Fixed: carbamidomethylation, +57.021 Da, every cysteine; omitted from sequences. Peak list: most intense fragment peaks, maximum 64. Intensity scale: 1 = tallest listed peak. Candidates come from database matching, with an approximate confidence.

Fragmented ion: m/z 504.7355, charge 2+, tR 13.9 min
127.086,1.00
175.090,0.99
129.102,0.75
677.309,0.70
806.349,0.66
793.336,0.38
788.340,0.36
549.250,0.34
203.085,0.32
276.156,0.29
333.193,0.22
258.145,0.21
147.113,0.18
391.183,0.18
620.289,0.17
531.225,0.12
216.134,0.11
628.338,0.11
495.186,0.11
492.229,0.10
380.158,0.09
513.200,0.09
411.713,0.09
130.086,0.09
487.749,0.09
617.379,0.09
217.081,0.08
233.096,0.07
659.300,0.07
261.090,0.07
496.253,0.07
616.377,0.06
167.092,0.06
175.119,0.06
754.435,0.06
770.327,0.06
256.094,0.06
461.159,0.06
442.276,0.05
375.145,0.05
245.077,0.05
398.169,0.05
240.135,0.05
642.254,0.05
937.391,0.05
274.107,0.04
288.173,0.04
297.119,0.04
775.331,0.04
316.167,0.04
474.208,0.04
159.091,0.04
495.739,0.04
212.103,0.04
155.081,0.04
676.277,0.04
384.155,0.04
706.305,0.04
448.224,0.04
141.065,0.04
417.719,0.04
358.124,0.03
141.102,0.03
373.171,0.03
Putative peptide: SKSEEDWK (90%)
Elemental formula: C43H65N11O17 | Theoretical neutral mass: 1007.4560 Da | From protein: Oxysterol-binding protein-related protein 1 (Osbpl1a, Q91XL9) | Residues: 908-915 | Observed mass: 1007.456 Da | Stretches of unproven order: S1-K2
Peaks accounted for:
y1: 147.113
y2: 333.193
y3: 448.224
y5: 706.305
y6: 793.336
b2: 216.134
b6: 676.277
y1-H2O: 129.102
y1-NH3: 130.086
y2-NH3: 316.167
y6-H2O: 775.331
immonium W: 159.091

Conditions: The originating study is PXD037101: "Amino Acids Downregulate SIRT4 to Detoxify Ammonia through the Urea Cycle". Organism: Mus musculus. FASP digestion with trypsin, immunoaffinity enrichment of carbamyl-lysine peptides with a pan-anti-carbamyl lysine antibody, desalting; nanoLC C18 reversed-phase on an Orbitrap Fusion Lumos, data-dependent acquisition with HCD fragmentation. enzyme=trypsin. Fragmentation was carried out by HCD, with Orbitrap Fusion Lumos as the instrument.